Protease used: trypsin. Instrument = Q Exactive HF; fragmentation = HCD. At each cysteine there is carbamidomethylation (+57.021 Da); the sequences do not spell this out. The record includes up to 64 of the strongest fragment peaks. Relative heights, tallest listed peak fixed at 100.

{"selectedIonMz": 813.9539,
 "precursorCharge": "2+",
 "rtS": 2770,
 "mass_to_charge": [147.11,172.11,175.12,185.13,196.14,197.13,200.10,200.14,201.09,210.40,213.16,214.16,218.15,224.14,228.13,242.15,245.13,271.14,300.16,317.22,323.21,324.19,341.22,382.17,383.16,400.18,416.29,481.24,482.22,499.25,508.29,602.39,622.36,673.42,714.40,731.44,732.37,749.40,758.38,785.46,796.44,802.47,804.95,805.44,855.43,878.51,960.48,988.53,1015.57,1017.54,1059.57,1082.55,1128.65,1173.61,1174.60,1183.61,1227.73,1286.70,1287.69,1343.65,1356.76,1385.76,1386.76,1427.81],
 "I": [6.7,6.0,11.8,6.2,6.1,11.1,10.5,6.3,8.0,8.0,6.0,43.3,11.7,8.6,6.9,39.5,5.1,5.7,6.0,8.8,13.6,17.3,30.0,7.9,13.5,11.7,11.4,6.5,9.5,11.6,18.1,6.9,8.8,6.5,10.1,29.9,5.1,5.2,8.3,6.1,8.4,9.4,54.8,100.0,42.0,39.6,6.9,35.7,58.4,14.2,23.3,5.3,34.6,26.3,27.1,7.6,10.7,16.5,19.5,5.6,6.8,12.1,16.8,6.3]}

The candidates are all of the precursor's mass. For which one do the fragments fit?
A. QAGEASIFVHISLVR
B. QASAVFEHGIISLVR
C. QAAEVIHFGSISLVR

Final answer: C, QAAEVIHFGSISLVR.

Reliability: secure
Assignments: 805.44 (precursor-17^2); 1015.57 (y9); 804.95 (precursor-18^2); 878.51 (y8); 1128.65 (y10); 731.44 (y7); 508.29 (y9^2); 383.16 (b4-17); 175.12 (y1); 400.18 (b4); 499.25 (b5); 1227.73 (y11); 200.10 (b2); 714.40 (y13^2); 482.22 (b5-17); 201.09 (int(AE)); 382.17 (b4-18); 1356.76 (y12); 481.24 (b5-18); 1427.81 (y13); 300.16 (int(AEV)); 172.11 (a2); 213.16 (int(VI)); 271.14 (b3); 749.40 (b7); 732.37 (b7-17)
Probable co-eluting peptide: QIVLNAGEEASVVVAK/2 at m/z 813.96, with 147.11 (y1); 218.15 (y2); 242.15 (b2); 317.22 (y3); 341.22 (b3); 416.29 (y4); 602.39 (y6); 673.42 (y7); 802.47 (y8); 988.53 (y10); 1059.57 (y11); 1173.61 (y12); 1286.70 (y13); 1385.76 (y14)